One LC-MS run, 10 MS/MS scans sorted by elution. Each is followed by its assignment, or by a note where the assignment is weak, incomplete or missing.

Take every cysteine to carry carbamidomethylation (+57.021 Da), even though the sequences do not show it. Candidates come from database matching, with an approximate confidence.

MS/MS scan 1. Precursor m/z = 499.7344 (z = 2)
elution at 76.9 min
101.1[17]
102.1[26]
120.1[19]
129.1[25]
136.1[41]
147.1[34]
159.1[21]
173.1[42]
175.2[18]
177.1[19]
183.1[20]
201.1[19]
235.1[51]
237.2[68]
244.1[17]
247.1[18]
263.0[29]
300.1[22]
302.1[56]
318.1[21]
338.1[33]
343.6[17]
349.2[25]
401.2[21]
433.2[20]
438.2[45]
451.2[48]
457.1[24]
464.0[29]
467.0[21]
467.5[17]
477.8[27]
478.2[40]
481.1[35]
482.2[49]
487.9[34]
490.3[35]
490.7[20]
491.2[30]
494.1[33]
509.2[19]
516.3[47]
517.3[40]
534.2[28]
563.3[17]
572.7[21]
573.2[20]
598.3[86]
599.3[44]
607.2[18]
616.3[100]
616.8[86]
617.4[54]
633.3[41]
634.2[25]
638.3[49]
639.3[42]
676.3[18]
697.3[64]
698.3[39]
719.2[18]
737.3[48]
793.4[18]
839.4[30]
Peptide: DGEVM(ox)LYR
Reliability: 0.99
Mods: oxidation on M5; Molecular formula: C42H67N11O15S; Precursor error: +0.4 ppm; Bonds covered: 6 of 7; Neutral mass: 997.454 Da
Identified fragments:
101.1[17] (n/a)
102.1[26] (n/a)
120.1[19] (n/a)
129.1[25] (n/a)
136.1[41] (imm. Y)
147.1[34] (n/a)
159.1[21] (n/a)
173.1[42] (b2)
175.2[18] (y1)
177.1[19] (n/a)
183.1[20] (n/a)
201.1[19] (n/a)
235.1[51] (n/a)
237.2[68] (n/a)
244.1[17] (n/a)
247.1[18] (n/a)
263.0[29] (n/a)
300.1[22] (n/a)
302.1[56] (b3)
318.1[21] (n/a)
338.1[33] (y2)
343.6[17] (n/a)
349.2[25] (y5++)
401.2[21] (b4)
433.2[20] (y3-H2O or y7-H2O++)
438.2[45] (n/a)
451.2[48] (y3)
457.1[24] (n/a)
464.0[29] (n/a)
467.0[21] (n/a)
467.5[17] (n/a)
477.8[27] (n/a)
478.2[40] (n/a)
481.1[35] (n/a)
482.2[49] (n/a)
487.9[34] (n/a)
490.3[35] (n/a)
490.7[20] (parent-H2O++)
491.2[30] (n/a)
494.1[33] (n/a)
509.2[19] (n/a)
516.3[47] (n/a)
517.3[40] (n/a)
534.2[28] (n/a)
563.3[17] (n/a)
572.7[21] (n/a)
573.2[20] (n/a)
598.3[86] (y4)
599.3[44] (y4 iso1)
607.2[18] (n/a)
616.3[100] (n/a)
616.8[86] (n/a)
617.4[54] (n/a)
633.3[41] (n/a)
634.2[25] (n/a)
638.3[49] (n/a)
639.3[42] (n/a)
676.3[18] (n/a)
697.3[64] (y5)
698.3[39] (n/a)
719.2[18] (n/a)
737.3[48] (n/a)
793.4[18] (n/a)
839.4[30] (n/a)

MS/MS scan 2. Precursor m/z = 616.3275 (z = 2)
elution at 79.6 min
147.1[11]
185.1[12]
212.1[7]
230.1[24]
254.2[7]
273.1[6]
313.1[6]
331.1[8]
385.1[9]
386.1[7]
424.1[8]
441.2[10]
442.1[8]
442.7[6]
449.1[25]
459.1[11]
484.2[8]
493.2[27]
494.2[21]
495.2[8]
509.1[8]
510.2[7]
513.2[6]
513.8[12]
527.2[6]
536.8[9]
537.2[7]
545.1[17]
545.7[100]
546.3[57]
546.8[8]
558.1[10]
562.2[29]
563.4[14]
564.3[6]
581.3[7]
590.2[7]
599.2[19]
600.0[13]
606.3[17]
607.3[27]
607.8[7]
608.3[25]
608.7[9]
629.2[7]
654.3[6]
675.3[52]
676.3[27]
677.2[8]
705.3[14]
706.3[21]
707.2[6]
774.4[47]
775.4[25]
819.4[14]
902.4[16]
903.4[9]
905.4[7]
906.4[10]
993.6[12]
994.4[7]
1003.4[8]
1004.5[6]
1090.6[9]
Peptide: AAPSSLVLGM(ox)NR
Reliability: 0.90
Mods: oxidation on M10; Molecular formula: C51H90N16O17S; Precursor error: +1.1 ppm; Bonds covered: 5 of 11; Neutral mass: 1230.640 Da
Identified fragments:
147.1[11] (n/a)
185.1[12] (n/a)
212.1[7] (a3)
230.1[24] (n/a)
254.2[7] (n/a)
273.1[6] (n/a)
313.1[6] (n/a)
331.1[8] (n/a)
385.1[9] (n/a)
386.1[7] (n/a)
424.1[8] (n/a)
441.2[10] (n/a)
442.1[8] (n/a)
442.7[6] (n/a)
449.1[25] (n/a)
459.1[11] (n/a)
484.2[8] (n/a)
493.2[27] (y4)
494.2[21] (n/a)
495.2[8] (n/a)
509.1[8] (b6-H2O)
510.2[7] (n/a)
513.2[6] (n/a)
513.8[12] (n/a)
527.2[6] (b6)
536.8[9] (n/a)
537.2[7] (n/a)
545.1[17] (n/a)
545.7[100] (y10++)
546.3[57] (n/a)
546.8[8] (n/a)
558.1[10] (n/a)
562.2[29] (n/a)
563.4[14] (n/a)
564.3[6] (n/a)
581.3[7] (n/a)
590.2[7] (n/a)
599.2[19] (n/a)
600.0[13] (n/a)
606.3[17] (y5)
607.3[27] (parent-H2O++)
607.8[7] (n/a)
608.3[25] (n/a)
608.7[9] (n/a)
629.2[7] (n/a)
654.3[6] (n/a)
675.3[52] (n/a)
676.3[27] (n/a)
677.2[8] (n/a)
705.3[14] (y6)
706.3[21] (n/a)
707.2[6] (n/a)
774.4[47] (n/a)
775.4[25] (n/a)
819.4[14] (n/a)
902.4[16] (n/a)
903.4[9] (n/a)
905.4[7] (y8)
906.4[10] (n/a)
993.6[12] (n/a)
994.4[7] (n/a)
1003.4[8] (n/a)
1004.5[6] (n/a)
1090.6[9] (n/a)

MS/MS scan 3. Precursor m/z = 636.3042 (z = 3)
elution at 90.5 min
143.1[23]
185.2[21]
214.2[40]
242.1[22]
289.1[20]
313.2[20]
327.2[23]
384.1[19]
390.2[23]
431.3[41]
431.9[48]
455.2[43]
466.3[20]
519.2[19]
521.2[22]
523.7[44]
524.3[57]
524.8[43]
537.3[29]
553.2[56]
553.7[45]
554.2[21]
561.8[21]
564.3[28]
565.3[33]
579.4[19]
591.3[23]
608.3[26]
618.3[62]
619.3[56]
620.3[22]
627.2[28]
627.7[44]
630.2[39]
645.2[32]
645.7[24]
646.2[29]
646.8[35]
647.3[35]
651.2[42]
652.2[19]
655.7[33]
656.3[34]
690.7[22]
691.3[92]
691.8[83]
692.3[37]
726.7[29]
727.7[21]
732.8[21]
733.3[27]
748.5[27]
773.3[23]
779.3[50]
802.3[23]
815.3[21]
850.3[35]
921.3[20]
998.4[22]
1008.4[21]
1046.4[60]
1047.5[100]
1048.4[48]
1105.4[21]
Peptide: AAALQYPSPSAAQDM(ox)VDR
Reliability: 0.99
Mods: oxidation on M15; Molecular formula: C80H127N23O29S; Precursor error: +0.9 ppm; Bonds covered: 11 of 17; Neutral mass: 1905.891 Da
Identified fragments:
143.1[23] (b2)
185.2[21] (n/a)
214.2[40] (b3)
242.1[22] (n/a)
289.1[20] (n/a)
313.2[20] (n/a)
327.2[23] (b4)
384.1[19] (n/a)
390.2[23] (y6++)
431.3[41] (n/a)
431.9[48] (n/a)
455.2[43] (b5)
466.3[20] (n/a)
519.2[19] (y4-NH3)
521.2[22] (n/a)
523.7[44] (n/a)
524.3[57] (n/a)
524.8[43] (n/a)
537.3[29] (n/a)
553.2[56] (y10++)
553.7[45] (n/a)
554.2[21] (n/a)
561.8[21] (n/a)
564.3[28] (n/a)
565.3[33] (b12++)
579.4[19] (n/a)
591.3[23] (n/a)
608.3[26] (n/a)
618.3[62] (b6)
619.3[56] (n/a)
620.3[22] (n/a)
627.2[28] (n/a)
627.7[44] (n/a)
630.2[39] (n/a)
645.2[32] (y12++)
645.7[24] (n/a)
646.2[29] (n/a)
646.8[35] (n/a)
647.3[35] (n/a)
651.2[42] (y5)
652.2[19] (y5 iso1)
655.7[33] (n/a)
656.3[34] (n/a)
690.7[22] (n/a)
691.3[92] (n/a)
691.8[83] (n/a)
692.3[37] (n/a)
726.7[29] (y13++)
727.7[21] (n/a)
732.8[21] (n/a)
733.3[27] (n/a)
748.5[27] (n/a)
773.3[23] (n/a)
779.3[50] (y6)
802.3[23] (b8)
815.3[21] (n/a)
850.3[35] (y7)
921.3[20] (y8)
998.4[22] (n/a)
1008.4[21] (y9)
1046.4[60] (n/a)
1047.5[100] (n/a)
1048.4[48] (n/a)
1105.4[21] (y10)

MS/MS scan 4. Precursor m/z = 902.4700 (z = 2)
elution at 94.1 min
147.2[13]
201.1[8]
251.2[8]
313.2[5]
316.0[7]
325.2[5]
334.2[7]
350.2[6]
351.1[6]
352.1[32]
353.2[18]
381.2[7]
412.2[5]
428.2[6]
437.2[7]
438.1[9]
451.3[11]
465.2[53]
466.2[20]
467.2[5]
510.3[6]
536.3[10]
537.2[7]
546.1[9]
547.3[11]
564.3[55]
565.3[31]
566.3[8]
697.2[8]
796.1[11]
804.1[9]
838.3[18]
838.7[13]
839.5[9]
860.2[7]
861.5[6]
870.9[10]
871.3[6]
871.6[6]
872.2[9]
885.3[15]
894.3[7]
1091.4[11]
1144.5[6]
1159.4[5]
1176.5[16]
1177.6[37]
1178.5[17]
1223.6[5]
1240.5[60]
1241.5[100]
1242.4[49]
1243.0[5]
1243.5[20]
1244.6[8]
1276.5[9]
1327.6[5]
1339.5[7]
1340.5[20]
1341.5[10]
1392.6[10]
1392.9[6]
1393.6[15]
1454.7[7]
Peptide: ITHLVPGTFSQLESM(ox)K
Reliability: 0.90
Mods: oxidation on M15; Molecular formula: C80H130N20O25S; Precursor error: +1.0 ppm; Bonds covered: 7 of 15; Neutral mass: 1802.925 Da
Identified fragments:
147.2[13] (y1)
201.1[8] (n/a)
251.2[8] (n/a)
313.2[5] (n/a)
316.0[7] (n/a)
325.2[5] (n/a)
334.2[7] (b3-H2O)
350.2[6] (n/a)
351.1[6] (n/a)
352.1[32] (b3)
353.2[18] (n/a)
381.2[7] (y3)
412.2[5] (n/a)
428.2[6] (n/a)
437.2[7] (a4)
438.1[9] (n/a)
451.3[11] (n/a)
465.2[53] (b4)
466.2[20] (b4 iso1)
467.2[5] (n/a)
510.3[6] (y4)
536.3[10] (a5)
537.2[7] (n/a)
546.1[9] (b5-H2O)
547.3[11] (b5-NH3)
564.3[55] (b5)
565.3[31] (n/a)
566.3[8] (n/a)
697.2[8] (n/a)
796.1[11] (n/a)
804.1[9] (n/a)
838.3[18] (y7)
838.7[13] (n/a)
839.5[9] (n/a)
860.2[7] (n/a)
861.5[6] (n/a)
870.9[10] (n/a)
871.3[6] (n/a)
871.6[6] (n/a)
872.2[9] (n/a)
885.3[15] (n/a)
894.3[7] (n/a)
1091.4[11] (n/a)
1144.5[6] (n/a)
1159.4[5] (n/a)
1176.5[16] (n/a)
1177.6[37] (n/a)
1178.5[17] (n/a)
1223.6[5] (y11-NH3)
1240.5[60] (y11)
1241.5[100] (n/a)
1242.4[49] (n/a)
1243.0[5] (n/a)
1243.5[20] (n/a)
1244.6[8] (n/a)
1276.5[9] (n/a)
1327.6[5] (n/a)
1339.5[7] (y12)
1340.5[20] (n/a)
1341.5[10] (n/a)
1392.6[10] (n/a)
1392.9[6] (n/a)
1393.6[15] (n/a)
1454.7[7] (n/a)

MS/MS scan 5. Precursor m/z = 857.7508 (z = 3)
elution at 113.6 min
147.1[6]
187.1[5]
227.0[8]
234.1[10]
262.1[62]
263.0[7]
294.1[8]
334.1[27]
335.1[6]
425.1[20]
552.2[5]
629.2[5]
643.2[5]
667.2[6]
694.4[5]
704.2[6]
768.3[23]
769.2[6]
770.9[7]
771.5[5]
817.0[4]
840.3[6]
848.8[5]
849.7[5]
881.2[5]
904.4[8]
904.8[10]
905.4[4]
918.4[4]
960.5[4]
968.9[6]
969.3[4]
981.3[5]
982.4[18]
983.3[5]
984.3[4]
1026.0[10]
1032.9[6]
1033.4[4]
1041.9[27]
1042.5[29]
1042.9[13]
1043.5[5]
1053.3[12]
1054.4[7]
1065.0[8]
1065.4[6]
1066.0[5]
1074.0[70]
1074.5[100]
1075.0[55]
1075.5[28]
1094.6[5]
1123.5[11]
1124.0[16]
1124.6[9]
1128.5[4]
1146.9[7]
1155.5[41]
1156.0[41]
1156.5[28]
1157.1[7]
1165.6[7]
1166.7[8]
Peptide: TCYPLESRPTLSLATITDEEM(ox)K
Reliability: 0.99
Mods: oxidation on M21; Molecular formula: C109H179N27O40S2; Precursor error: +2.4 ppm; Bonds covered: 11 of 21; Neutral mass: 2570.231 Da
Identified fragments:
147.1[6] (y1)
187.1[5] (n/a)
227.0[8] (n/a)
234.1[10] (a2)
262.1[62] (b2)
263.0[7] (n/a)
294.1[8] (y2)
334.1[27] (y5++)
335.1[6] (n/a)
425.1[20] (b3)
552.2[5] (y4)
629.2[5] (n/a)
643.2[5] (n/a)
667.2[6] (y5)
694.4[5] (b12-H2O++)
704.2[6] (n/a)
768.3[23] (y6)
769.2[6] (y6 iso1)
770.9[7] (n/a)
771.5[5] (n/a)
817.0[4] (n/a)
840.3[6] (n/a)
848.8[5] (n/a)
849.7[5] (n/a)
881.2[5] (n/a)
904.4[8] (n/a)
904.8[10] (y16++)
905.4[4] (n/a)
918.4[4] (n/a)
960.5[4] (n/a)
968.9[6] (y17++)
969.3[4] (n/a)
981.3[5] (n/a)
982.4[18] (y8)
983.3[5] (y8 iso1)
984.3[4] (n/a)
1026.0[10] (n/a)
1032.9[6] (n/a)
1033.4[4] (n/a)
1041.9[27] (n/a)
1042.5[29] (n/a)
1042.9[13] (n/a)
1043.5[5] (n/a)
1053.3[12] (y9)
1054.4[7] (y9 iso1)
1065.0[8] (n/a)
1065.4[6] (n/a)
1066.0[5] (n/a)
1074.0[70] (n/a)
1074.5[100] (y19++)
1075.0[55] (n/a)
1075.5[28] (n/a)
1094.6[5] (n/a)
1123.5[11] (n/a)
1124.0[16] (n/a)
1124.6[9] (n/a)
1128.5[4] (n/a)
1146.9[7] (n/a)
1155.5[41] (n/a)
1156.0[41] (y20++)
1156.5[28] (n/a)
1157.1[7] (n/a)
1165.6[7] (n/a)
1166.7[8] (n/a)

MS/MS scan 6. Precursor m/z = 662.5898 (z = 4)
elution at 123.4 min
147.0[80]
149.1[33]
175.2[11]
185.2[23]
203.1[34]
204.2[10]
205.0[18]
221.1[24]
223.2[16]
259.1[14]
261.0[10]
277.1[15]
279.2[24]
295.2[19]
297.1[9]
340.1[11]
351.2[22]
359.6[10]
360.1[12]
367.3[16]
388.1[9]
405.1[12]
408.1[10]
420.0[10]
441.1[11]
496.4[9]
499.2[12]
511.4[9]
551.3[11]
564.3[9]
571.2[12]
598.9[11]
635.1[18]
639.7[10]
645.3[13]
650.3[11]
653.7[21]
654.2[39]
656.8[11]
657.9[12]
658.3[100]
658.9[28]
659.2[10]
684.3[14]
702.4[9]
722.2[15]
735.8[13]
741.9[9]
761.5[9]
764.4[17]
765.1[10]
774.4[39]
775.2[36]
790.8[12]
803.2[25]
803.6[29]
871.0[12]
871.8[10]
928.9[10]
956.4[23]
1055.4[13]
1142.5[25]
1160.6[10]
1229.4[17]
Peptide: SAVVDVGLNISQPQSFLDKENVCK
Reliability: 0.40
Neutral mass: 2646.330 Da
Identified fragments:
147.0[80] (y1)
149.1[33] (n/a)
175.2[11] (n/a)
185.2[23] (n/a)
203.1[34] (n/a)
204.2[10] (n/a)
205.0[18] (n/a)
221.1[24] (n/a)
223.2[16] (n/a)
259.1[14] (n/a)
261.0[10] (n/a)
277.1[15] (n/a)
279.2[24] (n/a)
295.2[19] (n/a)
297.1[9] (n/a)
340.1[11] (n/a)
351.2[22] (n/a)
359.6[10] (n/a)
360.1[12] (n/a)
367.3[16] (n/a)
388.1[9] (n/a)
405.1[12] (n/a)
408.1[10] (n/a)
420.0[10] (n/a)
441.1[11] (n/a)
496.4[9] (n/a)
499.2[12] (n/a)
511.4[9] (n/a)
551.3[11] (n/a)
564.3[9] (n/a)
571.2[12] (b6)
598.9[11] (n/a)
635.1[18] (n/a)
639.7[10] (n/a)
645.3[13] (n/a)
650.3[11] (n/a)
653.7[21] (n/a)
654.2[39] (n/a)
656.8[11] (n/a)
657.9[12] (n/a)
658.3[100] (parent-H2O++++)
658.9[28] (n/a)
659.2[10] (n/a)
684.3[14] (n/a)
702.4[9] (n/a)
722.2[15] (n/a)
735.8[13] (n/a)
741.9[9] (n/a)
761.5[9] (n/a)
764.4[17] (n/a)
765.1[10] (n/a)
774.4[39] (n/a)
775.2[36] (n/a)
790.8[12] (n/a)
803.2[25] (n/a)
803.6[29] (n/a)
871.0[12] (n/a)
871.8[10] (n/a)
928.9[10] (n/a)
956.4[23] (n/a)
1055.4[13] (b11 or b20-H2O++)
1142.5[25] (n/a)
1160.6[10] (n/a)
1229.4[17] (n/a)

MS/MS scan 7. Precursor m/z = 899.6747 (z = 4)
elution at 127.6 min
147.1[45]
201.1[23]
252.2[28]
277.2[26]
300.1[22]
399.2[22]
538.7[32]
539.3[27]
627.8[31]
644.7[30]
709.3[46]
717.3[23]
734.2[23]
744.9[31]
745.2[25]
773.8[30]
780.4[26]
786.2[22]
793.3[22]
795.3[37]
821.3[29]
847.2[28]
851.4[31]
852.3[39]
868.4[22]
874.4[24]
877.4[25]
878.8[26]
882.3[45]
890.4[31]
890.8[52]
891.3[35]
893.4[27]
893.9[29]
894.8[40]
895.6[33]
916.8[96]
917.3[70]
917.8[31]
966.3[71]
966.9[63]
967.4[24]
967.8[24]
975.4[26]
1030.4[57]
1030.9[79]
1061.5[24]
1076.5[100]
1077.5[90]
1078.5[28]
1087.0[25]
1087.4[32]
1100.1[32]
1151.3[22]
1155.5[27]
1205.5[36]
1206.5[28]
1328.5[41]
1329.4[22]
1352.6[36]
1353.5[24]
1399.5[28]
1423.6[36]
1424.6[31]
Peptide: FFLHGDHDGEVYATGGEVQIAM(ox)EPQALYDEIK
Reliability: 0.99
Mods: oxidation on M22; Molecular formula: C161H235N39O53S; Precursor error: +2.3 ppm; Bonds covered: 18 of 31; Neutral mass: 3594.670 Da
Identified fragments:
147.1[45] (y1)
201.1[23] (n/a)
252.2[28] (n/a)
277.2[26] (n/a)
300.1[22] (n/a)
399.2[22] (n/a)
538.7[32] (y9++)
539.3[27] (n/a)
627.8[31] (b11++)
644.7[30] (b18+++)
709.3[46] (b12++)
717.3[23] (b6)
734.2[23] (n/a)
744.9[31] (b13++)
745.2[25] (n/a)
773.8[30] (n/a)
780.4[26] (y6)
786.2[22] (n/a)
793.3[22] (n/a)
795.3[37] (b14++)
821.3[29] (n/a)
847.2[28] (n/a)
851.4[31] (y7)
852.3[39] (b16++)
868.4[22] (n/a)
874.4[24] (n/a)
877.4[25] (n/a)
878.8[26] (n/a)
882.3[45] (n/a)
890.4[31] (n/a)
890.8[52] (n/a)
891.3[35] (n/a)
893.4[27] (n/a)
893.9[29] (n/a)
894.8[40] (n/a)
895.6[33] (n/a)
916.8[96] (b17++)
917.3[70] (n/a)
917.8[31] (n/a)
966.3[71] (b18++)
966.9[63] (n/a)
967.4[24] (n/a)
967.8[24] (n/a)
975.4[26] (y17++)
1030.4[57] (n/a)
1030.9[79] (b19++)
1061.5[24] (n/a)
1076.5[100] (y9)
1077.5[90] (n/a)
1078.5[28] (n/a)
1087.0[25] (n/a)
1087.4[32] (b20++)
1100.1[32] (n/a)
1151.3[22] (n/a)
1155.5[27] (b10)
1205.5[36] (y10)
1206.5[28] (y10 iso1)
1328.5[41] (n/a)
1329.4[22] (n/a)
1352.6[36] (y11)
1353.5[24] (y11 iso1)
1399.5[28] (b12-H2O or b26-H2O++)
1423.6[36] (y12)
1424.6[31] (y12 iso1)

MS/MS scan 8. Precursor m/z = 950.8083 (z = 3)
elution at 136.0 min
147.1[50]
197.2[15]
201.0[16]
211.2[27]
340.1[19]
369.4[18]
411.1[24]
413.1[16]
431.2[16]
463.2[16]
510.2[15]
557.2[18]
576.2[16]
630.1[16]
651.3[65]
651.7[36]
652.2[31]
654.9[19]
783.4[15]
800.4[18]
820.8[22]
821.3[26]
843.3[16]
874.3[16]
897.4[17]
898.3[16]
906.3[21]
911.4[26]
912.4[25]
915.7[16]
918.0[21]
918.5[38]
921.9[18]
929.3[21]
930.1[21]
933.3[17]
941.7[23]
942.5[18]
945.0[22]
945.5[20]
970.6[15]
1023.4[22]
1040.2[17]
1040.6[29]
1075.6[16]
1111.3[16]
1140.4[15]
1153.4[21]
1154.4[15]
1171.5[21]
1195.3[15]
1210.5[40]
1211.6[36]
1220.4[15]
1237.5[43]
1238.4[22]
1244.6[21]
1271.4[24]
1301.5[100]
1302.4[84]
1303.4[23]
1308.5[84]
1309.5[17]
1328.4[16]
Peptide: VPLTVCLQELGPLEPEEM(ox)IEHCLK
Reliability: 0.99
Mods: oxidation on M18; Molecular formula: C124H204N30O40S3; Precursor error: +0.6 ppm; Bonds covered: 10 of 23; Neutral mass: 2849.403 Da
Identified fragments:
147.1[50] (y1)
197.2[15] (n/a)
201.0[16] (n/a)
211.2[27] (n/a)
340.1[19] (n/a)
369.4[18] (n/a)
411.1[24] (b4)
413.1[16] (n/a)
431.2[16] (n/a)
463.2[16] (n/a)
510.2[15] (b5)
557.2[18] (y4)
576.2[16] (n/a)
630.1[16] (n/a)
651.3[65] (y10++)
651.7[36] (n/a)
652.2[31] (n/a)
654.9[19] (n/a)
783.4[15] (b7)
800.4[18] (n/a)
820.8[22] (n/a)
821.3[26] (y13++)
843.3[16] (n/a)
874.3[16] (n/a)
897.4[17] (n/a)
898.3[16] (n/a)
906.3[21] (y15++)
911.4[26] (b8)
912.4[25] (n/a)
915.7[16] (n/a)
918.0[21] (y23+++)
918.5[38] (n/a)
921.9[18] (n/a)
929.3[21] (y7-NH3)
930.1[21] (n/a)
933.3[17] (n/a)
941.7[23] (n/a)
942.5[18] (n/a)
945.0[22] (parent-H2O+++)
945.5[20] (n/a)
970.6[15] (y16++)
1023.4[22] (n/a)
1040.2[17] (n/a)
1040.6[29] (b9)
1075.6[16] (n/a)
1111.3[16] (n/a)
1140.4[15] (n/a)
1153.4[21] (n/a)
1154.4[15] (n/a)
1171.5[21] (y19++)
1195.3[15] (n/a)
1210.5[40] (b11)
1211.6[36] (b11 iso1)
1220.4[15] (y20++)
1237.5[43] (n/a)
1238.4[22] (n/a)
1244.6[21] (n/a)
1271.4[24] (n/a)
1301.5[100] (y10)
1302.4[84] (y10 iso1)
1303.4[23] (n/a)
1308.5[84] (n/a)
1309.5[17] (n/a)
1328.4[16] (n/a)

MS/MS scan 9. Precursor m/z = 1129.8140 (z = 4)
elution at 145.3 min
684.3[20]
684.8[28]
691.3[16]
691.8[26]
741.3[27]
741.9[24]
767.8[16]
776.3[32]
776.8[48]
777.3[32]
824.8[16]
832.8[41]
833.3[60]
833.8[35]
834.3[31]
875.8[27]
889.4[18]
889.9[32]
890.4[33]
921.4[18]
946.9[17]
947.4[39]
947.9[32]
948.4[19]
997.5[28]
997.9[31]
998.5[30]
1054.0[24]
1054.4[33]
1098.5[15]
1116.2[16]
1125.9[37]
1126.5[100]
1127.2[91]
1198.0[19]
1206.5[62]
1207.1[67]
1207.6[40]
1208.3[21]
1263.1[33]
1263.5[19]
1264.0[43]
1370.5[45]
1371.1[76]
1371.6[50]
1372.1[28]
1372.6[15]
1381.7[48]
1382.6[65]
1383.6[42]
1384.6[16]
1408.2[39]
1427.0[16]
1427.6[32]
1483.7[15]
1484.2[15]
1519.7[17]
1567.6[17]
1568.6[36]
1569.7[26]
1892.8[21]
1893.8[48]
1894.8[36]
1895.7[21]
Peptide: SPIM(ox)QGNTEQHQLALISQLCGSITPEVWPNVDKYELFEK
Reliability: 0.90
Mods: oxidation on M4; Molecular formula: C200H311N51O64S2; Precursor error: +4.0 ppm; Bonds covered: 11 of 38; Neutral mass: 4515.227 Da
Identified fragments:
684.3[20] (b12++)
684.8[28] (n/a)
691.3[16] (y11++)
691.8[26] (n/a)
741.3[27] (b13++)
741.9[24] (n/a)
767.8[16] (n/a)
776.3[32] (b14++)
776.8[48] (n/a)
777.3[32] (n/a)
824.8[16] (n/a)
832.8[41] (b15++)
833.3[60] (n/a)
833.8[35] (n/a)
834.3[31] (n/a)
875.8[27] (n/a)
889.4[18] (b16++)
889.9[32] (n/a)
890.4[33] (n/a)
921.4[18] (n/a)
946.9[17] (n/a)
947.4[39] (n/a)
947.9[32] (n/a)
948.4[19] (n/a)
997.5[28] (y16++ or b18++)
997.9[31] (n/a)
998.5[30] (n/a)
1054.0[24] (b19++ or y17++)
1054.4[33] (n/a)
1098.5[15] (n/a)
1116.2[16] (n/a)
1125.9[37] (n/a)
1126.5[100] (y19++)
1127.2[91] (n/a)
1198.0[19] (n/a)
1206.5[62] (y20++)
1207.1[67] (n/a)
1207.6[40] (n/a)
1208.3[21] (n/a)
1263.1[33] (y21++)
1263.5[19] (n/a)
1264.0[43] (n/a)
1370.5[45] (y23++)
1371.1[76] (n/a)
1371.6[50] (n/a)
1372.1[28] (n/a)
1372.6[15] (n/a)
1381.7[48] (y11)
1382.6[65] (n/a)
1383.6[42] (n/a)
1384.6[16] (n/a)
1408.2[39] (n/a)
1427.0[16] (y24++)
1427.6[32] (n/a)
1483.7[15] (y25++)
1484.2[15] (n/a)
1519.7[17] (n/a)
1567.6[17] (y12)
1568.6[36] (b28++)
1569.7[26] (n/a)
1892.8[21] (y15)
1893.8[48] (n/a)
1894.8[36] (n/a)
1895.7[21] (n/a)

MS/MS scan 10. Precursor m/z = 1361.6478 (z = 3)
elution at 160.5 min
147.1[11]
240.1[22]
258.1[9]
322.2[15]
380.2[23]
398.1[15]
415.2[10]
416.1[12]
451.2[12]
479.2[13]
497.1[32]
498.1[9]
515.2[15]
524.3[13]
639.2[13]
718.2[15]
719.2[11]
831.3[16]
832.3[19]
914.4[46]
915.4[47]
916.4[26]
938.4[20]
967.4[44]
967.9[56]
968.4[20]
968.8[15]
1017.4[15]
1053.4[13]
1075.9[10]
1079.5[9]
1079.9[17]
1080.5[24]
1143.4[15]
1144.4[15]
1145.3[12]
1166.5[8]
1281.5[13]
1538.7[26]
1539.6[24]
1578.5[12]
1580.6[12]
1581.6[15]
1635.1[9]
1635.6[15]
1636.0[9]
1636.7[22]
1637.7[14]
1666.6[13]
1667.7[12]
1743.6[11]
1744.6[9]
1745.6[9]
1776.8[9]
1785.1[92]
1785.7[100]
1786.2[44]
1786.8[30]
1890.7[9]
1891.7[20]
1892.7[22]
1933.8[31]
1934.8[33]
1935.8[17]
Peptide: EQGTVPGFIGFGTSHSDLGYVPAVQGAEDIDSLVDSDFR
Reliability: 0.90
Mods: none; Molecular formula: C180H268N46O63; Precursor error: +0.8 ppm; Bonds covered: 13 of 38; Neutral mass: 4081.922 Da
Identified fragments:
147.1[11] (n/a)
240.1[22] (b2-H2O)
258.1[9] (b2)
322.2[15] (y2)
380.2[23] (n/a)
398.1[15] (b4-H2O)
415.2[10] (n/a)
416.1[12] (b4)
451.2[12] (n/a)
479.2[13] (n/a)
497.1[32] (b5-H2O)
498.1[9] (b5-H2O iso1)
515.2[15] (b5)
524.3[13] (y4)
639.2[13] (y5)
718.2[15] (n/a)
719.2[11] (n/a)
831.3[16] (n/a)
832.3[19] (n/a)
914.4[46] (n/a)
915.4[47] (n/a)
916.4[26] (n/a)
938.4[20] (y8)
967.4[44] (n/a)
967.9[56] (y18++)
968.4[20] (n/a)
968.8[15] (n/a)
1017.4[15] (n/a)
1053.4[13] (y9)
1075.9[10] (b21++)
1079.5[9] (n/a)
1079.9[17] (n/a)
1080.5[24] (n/a)
1143.4[15] (n/a)
1144.4[15] (n/a)
1145.3[12] (n/a)
1166.5[8] (y10)
1281.5[13] (y11)
1538.7[26] (y14)
1539.6[24] (y14 iso1)
1578.5[12] (n/a)
1580.6[12] (n/a)
1581.6[15] (n/a)
1635.1[9] (n/a)
1635.6[15] (n/a)
1636.0[9] (n/a)
1636.7[22] (n/a)
1637.7[14] (n/a)
1666.6[13] (y15)
1667.7[12] (y15 iso1)
1743.6[11] (n/a)
1744.6[9] (n/a)
1745.6[9] (n/a)
1776.8[9] (n/a)
1785.1[92] (y34++)
1785.7[100] (n/a)
1786.2[44] (n/a)
1786.8[30] (n/a)
1890.7[9] (n/a)
1891.7[20] (n/a)
1892.7[22] (n/a)
1933.8[31] (y18)
1934.8[33] (y18 iso1)
1935.8[17] (n/a)

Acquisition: Derived from Mus musculus. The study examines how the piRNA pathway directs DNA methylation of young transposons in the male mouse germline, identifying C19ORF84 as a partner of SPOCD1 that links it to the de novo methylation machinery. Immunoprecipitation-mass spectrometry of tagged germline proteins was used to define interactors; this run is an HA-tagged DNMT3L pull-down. Digestion: trypsin. Precursors were fragmented using HCD; instrument: Orbitrap Fusion Lumos. The fragment scans are low resolution (about ±0.5 m/z).